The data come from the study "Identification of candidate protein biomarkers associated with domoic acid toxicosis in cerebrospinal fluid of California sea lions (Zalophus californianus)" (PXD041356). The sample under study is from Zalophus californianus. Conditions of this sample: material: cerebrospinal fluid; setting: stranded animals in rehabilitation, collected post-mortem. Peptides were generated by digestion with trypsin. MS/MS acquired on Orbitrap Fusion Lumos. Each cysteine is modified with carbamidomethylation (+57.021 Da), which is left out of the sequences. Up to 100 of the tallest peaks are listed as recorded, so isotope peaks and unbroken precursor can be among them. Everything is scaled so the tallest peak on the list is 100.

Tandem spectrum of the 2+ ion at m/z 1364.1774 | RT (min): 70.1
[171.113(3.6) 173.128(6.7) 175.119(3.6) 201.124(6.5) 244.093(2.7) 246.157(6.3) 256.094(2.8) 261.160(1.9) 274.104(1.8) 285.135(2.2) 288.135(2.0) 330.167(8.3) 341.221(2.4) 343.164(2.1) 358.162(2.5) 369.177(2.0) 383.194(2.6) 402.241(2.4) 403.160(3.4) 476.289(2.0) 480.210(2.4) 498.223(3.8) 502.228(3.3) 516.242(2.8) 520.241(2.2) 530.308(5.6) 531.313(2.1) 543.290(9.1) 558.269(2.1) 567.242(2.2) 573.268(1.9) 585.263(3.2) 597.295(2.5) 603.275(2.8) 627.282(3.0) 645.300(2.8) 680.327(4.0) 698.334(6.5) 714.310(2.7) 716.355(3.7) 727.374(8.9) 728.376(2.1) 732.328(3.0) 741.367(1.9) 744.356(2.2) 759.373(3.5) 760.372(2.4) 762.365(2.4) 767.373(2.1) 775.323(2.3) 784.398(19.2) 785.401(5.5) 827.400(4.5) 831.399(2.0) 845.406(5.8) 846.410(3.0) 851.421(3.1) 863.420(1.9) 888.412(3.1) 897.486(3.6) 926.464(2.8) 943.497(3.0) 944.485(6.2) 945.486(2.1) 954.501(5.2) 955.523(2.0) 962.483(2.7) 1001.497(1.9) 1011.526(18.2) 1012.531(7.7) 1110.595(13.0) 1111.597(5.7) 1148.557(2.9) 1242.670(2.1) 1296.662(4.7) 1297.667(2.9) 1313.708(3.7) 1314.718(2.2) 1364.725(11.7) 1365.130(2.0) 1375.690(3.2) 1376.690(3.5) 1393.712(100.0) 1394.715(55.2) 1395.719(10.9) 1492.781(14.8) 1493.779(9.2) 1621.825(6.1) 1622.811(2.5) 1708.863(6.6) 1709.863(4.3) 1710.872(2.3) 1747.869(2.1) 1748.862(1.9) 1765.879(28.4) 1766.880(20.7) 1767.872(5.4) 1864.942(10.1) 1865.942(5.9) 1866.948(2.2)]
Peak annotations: 175.119 (y1 +R); 246.157 (y2 +A); 543.290 (y5 +PAE); 727.374 (y7 +PS); 784.398 (y8 +G); 897.486 (y9 +L); 954.501 (y10 +G); 1011.526 (y11 +G); 1110.595 (y12 +V); 1296.662 (y14 +GE); 1393.712 (y15 +P); 1492.781 (y16 +V); 1621.825 (y17 +E); 1708.863 (y18 +S); 1765.879 (y19 +G); 1864.942 (y20 +V); 201.124 (b2 +SI); 330.167 (b3 +E); 716.355 (b7); 863.420 (b8 +F); 962.483 (b9 +V); 767.373 (y8-NH3); 1375.690 (y15-H2O); 1376.690 (y15-NH3); 1747.869 (y19-H2O); 597.295 (b6-H2O); 698.334 (b7-H2O); 845.406 (b8-H2O); 944.485 (b9-H2O); 1001.497 (b10-H2O); 173.128 (a2); 171.113 (GL internal); 256.094 (DGT-H2O internal); 274.104 (DGT internal); 343.164 (GEVG internal); 358.162 (ELD internal); 369.177 (PAEA internal); 383.194 (EVPG internal); 728.376 (y7 iso1); 785.401 (y8 iso1); 846.410 (b8-H2O iso1); 945.486 (b9-H2O iso1); 1012.531 (y11 iso1); 1111.597 (y12 iso1); 1297.667 (y14 iso1); 1394.715 (y15 iso1); 1395.719 (y15 iso2); 1493.779 (y16 iso1); 1709.863 (y18 iso1); 1710.872 (y18 iso2); 1748.862 (y19-H2O iso1); 1766.880 (y19 iso1); 1767.872 (y19 iso2); 1865.942 (y20 iso1); 1866.948 (y20 iso2)
Leading candidate: SIELDGTFVGSEVPGEVGGLGPSPAEAR (almost certain, 99%)
Mods: none; Molecular formula: C118H187N31O43; Mass error: +0.1 ppm; Share of listed intensity explained: 79%; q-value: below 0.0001; From protein: Sodium/calcium exchanger 1 (SLC8A2, A0A6J2FDI8); Protein's organism: Zalophus californianus; Measured neutral mass: 2726.340 Da